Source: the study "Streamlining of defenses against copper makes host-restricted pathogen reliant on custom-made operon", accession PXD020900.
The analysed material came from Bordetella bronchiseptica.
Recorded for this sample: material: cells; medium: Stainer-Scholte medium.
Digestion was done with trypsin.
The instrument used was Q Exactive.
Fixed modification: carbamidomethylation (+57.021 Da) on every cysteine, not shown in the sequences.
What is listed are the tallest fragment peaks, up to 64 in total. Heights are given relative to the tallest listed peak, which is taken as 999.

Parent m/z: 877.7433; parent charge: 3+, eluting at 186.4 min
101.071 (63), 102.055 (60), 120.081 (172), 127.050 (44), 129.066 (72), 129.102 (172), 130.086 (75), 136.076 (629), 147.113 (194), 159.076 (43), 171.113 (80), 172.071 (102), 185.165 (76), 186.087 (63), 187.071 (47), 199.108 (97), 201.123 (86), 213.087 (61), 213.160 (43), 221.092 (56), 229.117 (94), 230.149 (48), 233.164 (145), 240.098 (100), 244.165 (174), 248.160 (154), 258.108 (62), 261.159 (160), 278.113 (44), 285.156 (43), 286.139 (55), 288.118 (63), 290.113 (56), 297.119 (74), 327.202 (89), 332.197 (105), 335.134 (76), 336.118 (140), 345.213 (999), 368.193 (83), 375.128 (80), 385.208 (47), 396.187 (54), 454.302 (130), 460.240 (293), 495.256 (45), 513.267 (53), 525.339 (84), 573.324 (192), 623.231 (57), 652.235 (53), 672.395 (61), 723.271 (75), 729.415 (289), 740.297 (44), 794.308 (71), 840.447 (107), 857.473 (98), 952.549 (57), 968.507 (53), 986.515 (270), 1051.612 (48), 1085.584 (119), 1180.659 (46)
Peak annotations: 147.113 -> y1 | 248.160 -> y2 | 345.213 -> y3 | 460.240 -> y4 | 573.324 -> y5 | 672.395 -> y6 | 729.415 -> y7 | 857.473 -> y8 | 986.515 -> y9 | 1085.584 -> y10 | 172.071 -> b2 | 335.134 -> b3 | 740.297 -> b7 | 129.102 -> y1-H2O | 130.086 -> y1-NH3 | 230.149 -> y2-H2O | 327.202 -> y3-H2O | 840.447 -> y8-NH3 | 968.507 -> y9-H2O | 1180.659 -> y11-H2O | 375.128 -> b4-NH3 | 652.235 -> b6-NH3 | 723.271 -> b7-NH3 | 794.308 -> b8-NH3 | 159.076 -> int TG | 171.113 -> int PT-CO | 185.165 -> int LV-CO | 186.087 -> int NA | 187.071 -> int GE | 199.108 -> int PT | 201.123 -> int DL-CO | 213.087 -> int DP | 213.160 -> int LV | 221.092 -> int YG | 229.117 -> int DL | 240.098 -> int EQ-H2O | 258.108 -> int EQ | 278.113 -> int NY | 285.156 -> int QGV | 286.139 -> int GDL | 288.118 -> int TGE | 336.118 -> int YGD | 385.208 -> int GDLV | 101.071 -> imm(Q) | 102.055 -> imm(E) | 136.076 -> imm(Y)
Candidate: GNYGYNAATGEYGDLVEQGVLDPTK (very high)
Elemental formula: C115H171N29O42; Theoretical neutral mass: 2630.2136 Da; Mass error: -2.1 ppm; Share of listed intensity explained: 78%; Protein: Chaperonin GroEL (groEL, Q7WNS4); Protein positions: 474-498; Organism: Bordetella bronchiseptica; Residues the ladder does not order: G1-N2, G4-A7, A8-L15